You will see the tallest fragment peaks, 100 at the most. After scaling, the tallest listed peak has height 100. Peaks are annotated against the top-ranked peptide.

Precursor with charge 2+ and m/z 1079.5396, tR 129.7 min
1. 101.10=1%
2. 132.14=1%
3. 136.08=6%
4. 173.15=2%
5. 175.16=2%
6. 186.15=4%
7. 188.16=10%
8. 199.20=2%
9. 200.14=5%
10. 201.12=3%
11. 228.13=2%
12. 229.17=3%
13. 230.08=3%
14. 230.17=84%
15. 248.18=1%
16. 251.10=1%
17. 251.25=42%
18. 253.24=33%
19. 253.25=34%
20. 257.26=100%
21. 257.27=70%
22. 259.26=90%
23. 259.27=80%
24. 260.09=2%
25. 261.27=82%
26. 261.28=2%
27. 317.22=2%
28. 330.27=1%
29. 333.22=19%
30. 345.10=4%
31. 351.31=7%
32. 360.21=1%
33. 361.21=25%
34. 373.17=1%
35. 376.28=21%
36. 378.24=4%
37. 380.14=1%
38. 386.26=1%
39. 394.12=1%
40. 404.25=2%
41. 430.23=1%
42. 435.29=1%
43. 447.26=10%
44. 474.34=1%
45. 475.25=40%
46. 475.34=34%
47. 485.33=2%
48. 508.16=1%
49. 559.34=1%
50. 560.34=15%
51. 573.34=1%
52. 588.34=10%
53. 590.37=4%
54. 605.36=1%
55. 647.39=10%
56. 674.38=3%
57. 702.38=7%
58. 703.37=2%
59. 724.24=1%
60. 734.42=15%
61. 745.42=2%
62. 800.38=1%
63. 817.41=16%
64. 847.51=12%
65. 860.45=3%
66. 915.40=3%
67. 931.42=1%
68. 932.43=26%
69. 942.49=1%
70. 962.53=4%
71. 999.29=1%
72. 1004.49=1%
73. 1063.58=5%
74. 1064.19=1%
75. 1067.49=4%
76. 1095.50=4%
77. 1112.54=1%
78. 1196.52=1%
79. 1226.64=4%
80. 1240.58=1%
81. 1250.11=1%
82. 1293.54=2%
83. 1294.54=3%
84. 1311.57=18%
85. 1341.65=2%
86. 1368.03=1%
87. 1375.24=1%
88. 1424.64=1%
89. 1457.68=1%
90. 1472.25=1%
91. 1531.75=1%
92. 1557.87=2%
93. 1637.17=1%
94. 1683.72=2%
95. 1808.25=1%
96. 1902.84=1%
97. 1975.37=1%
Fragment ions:
m/z 376.28: y(1) +K[+229.1629]
m/z 475.34: y(2) +V
m/z 590.37: y(3) +D
m/z 647.39: y(4) +G
m/z 734.42: y(5) +S
m/z 847.51: y(6) +I
m/z 962.53: y(7) +D
m/z 1063.58: y(8) +T
m/z 1226.64: y(9) +Y
m/z 361.21: b(1) +[+229.1629]-M
m/z 475.25: b(2) +N
m/z 588.34: b(3) +I
m/z 702.38: b(4) +N
m/z 817.41: b(5) +D
m/z 932.43: b(6) +D
m/z 1095.50: b(7) +Y
m/z 1311.57: b(9) +TD
m/z 573.34: y(3)-NH3
m/z 800.38: b(5)-NH3
m/z 915.40: b(6)-NH3
m/z 1294.54: b(9)-NH3
m/z 333.22: a(1)
m/z 447.26: a(2)
m/z 560.34: a(3)
m/z 674.38: a(4)
m/z 260.09: internal-SGD
m/z 345.10: internal-NDD
m/z 373.17: internal-DISG
m/z 380.14: internal-DYT
m/z 394.12: internal-DDY
m/z 508.16: internal-NDDY
m/z 136.08: Imm-Y
m/z 230.17: cleaved tag
Peptide: [+229.1629]-MNINDDYTDISGDVK[+229.1629] [near certain]
Formula: C86[13C]8H150N20[15N]2O33S | Theoretical neutral mass: 2157.0665 Da | Bonds covered: 14 of 14 | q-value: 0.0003 | Protein match: VWFD domain-containing protein (MGAL_10B075027, A0A8B6DL53) | Organism: Mytilus galloprovincialis | Residues the ladder does not order: none

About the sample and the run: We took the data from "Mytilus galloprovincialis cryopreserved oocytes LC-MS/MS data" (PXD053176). Sample species: Mytilus galloprovincialis. Sample conditions: material: oocytes; multiplexed conditions: seawater control, DMSO 1.5 M, ethylene glycol 1.5 M, each cryoprotectant with flash freezing or monitored slow freezing; fraction: 3. Digestion of the proteins employed trypsin. Mass spectrometer: LTQ Orbitrap Elite.